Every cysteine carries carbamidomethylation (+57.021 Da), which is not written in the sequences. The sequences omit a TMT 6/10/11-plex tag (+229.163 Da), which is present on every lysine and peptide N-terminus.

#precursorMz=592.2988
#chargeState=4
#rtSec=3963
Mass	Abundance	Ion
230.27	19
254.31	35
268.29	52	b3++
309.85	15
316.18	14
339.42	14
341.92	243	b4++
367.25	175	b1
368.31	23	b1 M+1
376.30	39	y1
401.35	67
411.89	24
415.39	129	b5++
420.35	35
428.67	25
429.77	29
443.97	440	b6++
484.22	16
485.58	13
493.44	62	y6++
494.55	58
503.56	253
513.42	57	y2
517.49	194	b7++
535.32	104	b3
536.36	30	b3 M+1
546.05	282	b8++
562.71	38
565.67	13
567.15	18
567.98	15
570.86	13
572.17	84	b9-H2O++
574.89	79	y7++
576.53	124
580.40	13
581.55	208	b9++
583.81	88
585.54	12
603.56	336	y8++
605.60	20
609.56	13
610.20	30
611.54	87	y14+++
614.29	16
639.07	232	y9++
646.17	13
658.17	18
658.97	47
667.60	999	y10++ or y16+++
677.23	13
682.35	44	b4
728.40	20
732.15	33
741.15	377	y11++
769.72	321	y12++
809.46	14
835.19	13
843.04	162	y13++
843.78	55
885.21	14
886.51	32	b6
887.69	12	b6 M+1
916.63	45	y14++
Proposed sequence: HPAM[+15.9949]FGFGAGYEQNTHK
Probability correct: 99%
Elemental formula: C101[13C]8H158N26[15N]2O29S
Precursor error: -0.8 ppm
Intensity explained: 79%

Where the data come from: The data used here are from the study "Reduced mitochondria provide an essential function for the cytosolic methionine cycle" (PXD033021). The biological material was derived from Paratrimastix pyriformis. The sample: material: cells; tmt channels: differential centrifugation subcellular fractions (LOPIT). The peptides result from digestion with trypsin. The spectra come from Orbitrap Fusion, and fragmentation was by CID. Fragment masses are of low resolution, good to about 0.5 m/z.